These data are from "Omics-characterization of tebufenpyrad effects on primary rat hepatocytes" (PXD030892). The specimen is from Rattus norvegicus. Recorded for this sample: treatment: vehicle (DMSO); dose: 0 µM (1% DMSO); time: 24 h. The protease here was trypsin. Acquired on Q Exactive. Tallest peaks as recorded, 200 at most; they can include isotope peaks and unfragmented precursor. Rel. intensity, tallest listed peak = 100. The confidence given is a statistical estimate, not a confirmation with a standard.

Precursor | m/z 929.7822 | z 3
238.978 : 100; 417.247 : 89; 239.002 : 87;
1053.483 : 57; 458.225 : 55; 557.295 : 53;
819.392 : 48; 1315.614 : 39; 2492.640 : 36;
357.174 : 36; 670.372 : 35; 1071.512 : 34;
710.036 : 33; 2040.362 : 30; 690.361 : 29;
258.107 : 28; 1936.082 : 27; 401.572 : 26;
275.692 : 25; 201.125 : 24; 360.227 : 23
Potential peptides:
* SIQEVLIEMTDGGVDFSFEC(+57.02)IGNVK (0.90)
Mods: carbamidomethylation on C20
Chemical formula: C121H191N29O42S2
Mass error: +3.8 ppm
Bond coverage: 10 of 24
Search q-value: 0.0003
Neutral mass: 2786.325 Da
Peak annotations:
y(3)	360.227
y(4)	417.247
y(6)	690.361
y(7)	819.392
y(9)	1053.483
y(11)	1315.614
b(2)	201.125
b(4)	458.225
b(5)	557.295
b(6)	670.372
int(QE)	258.107